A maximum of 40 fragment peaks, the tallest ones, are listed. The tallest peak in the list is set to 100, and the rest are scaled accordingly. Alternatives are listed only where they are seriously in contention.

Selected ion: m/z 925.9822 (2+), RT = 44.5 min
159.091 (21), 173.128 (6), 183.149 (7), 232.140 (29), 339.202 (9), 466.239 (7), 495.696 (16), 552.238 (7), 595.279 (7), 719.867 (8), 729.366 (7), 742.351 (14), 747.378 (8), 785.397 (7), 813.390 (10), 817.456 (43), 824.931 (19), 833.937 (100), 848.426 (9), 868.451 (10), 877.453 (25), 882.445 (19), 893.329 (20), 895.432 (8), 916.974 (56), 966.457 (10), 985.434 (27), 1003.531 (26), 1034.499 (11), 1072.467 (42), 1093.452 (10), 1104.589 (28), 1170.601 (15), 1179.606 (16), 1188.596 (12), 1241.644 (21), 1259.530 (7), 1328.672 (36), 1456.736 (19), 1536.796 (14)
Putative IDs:
- PSPIQSHTWPFLLDGR (99%)
Elemental formula: C86H127N23O23 | Matched intensity: 64% | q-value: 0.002 | Order taken from the database: P3-I4, P10-D14, G15-R16
Annotation: 232.140 y2, 817.456 y7, 1003.531 y8, 1104.589 y9, 1241.644 y10, 1328.672 y11, 1456.736 y12, 833.937 y14^2, 877.453 y15^2, 747.378 b7, 848.426 b8, 1034.499 b9, 719.867 y12-H2O^2, 824.931 y14-H2O^2, 868.451 y15-H2O^2, 729.366 b7-H2O, 916.974 parent-H2O^2, 339.202 int. PIQ, 466.239 int. IQSH, 159.091 imm(W)

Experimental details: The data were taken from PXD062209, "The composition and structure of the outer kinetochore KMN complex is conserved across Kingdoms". Sample organism: Arabidopsis thaliana. Sample details: material: cell suspension culture; extract: GSrhino affinity purification, on-bead digest. Proteins were proteolysed with trypsin. The spectra were recorded on Q Exactive.